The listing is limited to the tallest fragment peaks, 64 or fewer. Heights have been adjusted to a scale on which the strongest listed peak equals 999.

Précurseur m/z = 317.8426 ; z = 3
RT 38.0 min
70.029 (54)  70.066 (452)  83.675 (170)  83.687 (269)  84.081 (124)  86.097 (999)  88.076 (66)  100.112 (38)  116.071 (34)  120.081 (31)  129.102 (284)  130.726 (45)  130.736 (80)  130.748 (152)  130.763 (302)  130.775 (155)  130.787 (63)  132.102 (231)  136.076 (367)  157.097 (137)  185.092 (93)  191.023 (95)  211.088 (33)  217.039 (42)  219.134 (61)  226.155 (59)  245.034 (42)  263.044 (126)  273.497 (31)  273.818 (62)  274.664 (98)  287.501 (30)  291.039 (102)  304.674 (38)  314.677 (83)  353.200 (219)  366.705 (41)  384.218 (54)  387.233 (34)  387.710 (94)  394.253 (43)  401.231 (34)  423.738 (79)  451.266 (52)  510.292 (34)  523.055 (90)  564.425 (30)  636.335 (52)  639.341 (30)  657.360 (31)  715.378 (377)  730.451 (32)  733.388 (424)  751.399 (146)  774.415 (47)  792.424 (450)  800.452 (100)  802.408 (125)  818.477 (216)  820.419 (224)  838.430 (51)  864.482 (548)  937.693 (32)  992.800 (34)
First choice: SPKEKYSL (99%)
Protein: Desmoplakin (DSP, P15924)
Position in protein: 2024-2031
Residues the ladder does not order: K5-Y6
Matched peaks: immonium P at 70.066; immonium K-NH3 at 84.081; immonium L/I at 86.097; y(1) at 132.102; immonium Y at 136.076; b(3)^2 at 157.097; b(2) at 185.092; y(2) at 219.134; internal PK at 226.155; y(6)^2 at 384.218; y(7)-H2O^2 at 423.738; y(4) at 510.292; y(5) at 639.341; b(6)-H2O at 715.378; b(6) at 733.388; a(7) at 792.424; b(7)-H2O at 802.408; b(7) at 820.419; y(7) at 864.482

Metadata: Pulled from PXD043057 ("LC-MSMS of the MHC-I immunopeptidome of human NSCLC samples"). The sample was prepared from Homo sapiens. Sample conditions: material: lung tumor tissue; clinical group: non-small cell lung carcinoma; extract: MHC class I immunoprecipitation (W6/32), eluted peptides. The peptides under study were measured in the absence of a protease digestion step. The instrument used was orbitrap.